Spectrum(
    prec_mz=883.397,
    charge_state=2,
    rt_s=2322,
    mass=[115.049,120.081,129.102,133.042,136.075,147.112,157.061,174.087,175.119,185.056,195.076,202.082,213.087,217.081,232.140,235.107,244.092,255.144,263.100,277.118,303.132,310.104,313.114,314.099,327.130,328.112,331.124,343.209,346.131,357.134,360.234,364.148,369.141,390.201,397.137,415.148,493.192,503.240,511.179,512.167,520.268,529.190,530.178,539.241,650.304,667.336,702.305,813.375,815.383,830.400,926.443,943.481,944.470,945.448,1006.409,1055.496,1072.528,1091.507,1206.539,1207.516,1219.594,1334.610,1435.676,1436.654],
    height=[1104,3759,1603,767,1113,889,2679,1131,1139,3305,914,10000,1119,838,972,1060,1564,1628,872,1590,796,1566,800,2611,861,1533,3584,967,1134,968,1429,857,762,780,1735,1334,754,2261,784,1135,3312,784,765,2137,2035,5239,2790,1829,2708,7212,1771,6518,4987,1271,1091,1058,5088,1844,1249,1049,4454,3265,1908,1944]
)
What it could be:
* SNETDFELYFC[Carbamidomethyl]GRK (0.99)
Modified residues: carbamidomethylation on C11
Observed mass: 1764.779 Da
Peak labels:
202.082 → b2+
830.400 → y6+
943.481 → y7+
667.336 → y5+
1072.528 → y8+
1219.594 → y9+
120.081 → imm F
331.124 → b3+
520.268 → y4+
185.056 → b2-NH3+
1334.610 → y10+
314.099 → b3-NH3+
503.240 → y4-NH3+
650.304 → y5-NH3+
1435.676 → y11+
813.375 → y6-NH3+
926.443 → y7-NH3+
129.102 → y1-H2O+
277.118 → int FE
244.092 → int NE
360.234 → y3+
415.148 → b4-NH3+
174.087 → a2+
136.075 → imm Y
1055.496 → y8-NH3+
343.209 → y3-NH3+
147.112 → y1+
364.148 → int TDF
217.081 → int TD
313.114 → b3-H2O+
303.132 → a3+
529.190 → b5-H2O+
390.201 → int FEL
133.042 → imm C(cam)
530.178 → b5-NH3+
493.192 → int ETDF

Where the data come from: Experimental condition: run type: standard. Fragmentation | HCD. The sample consists of synthetic peptides.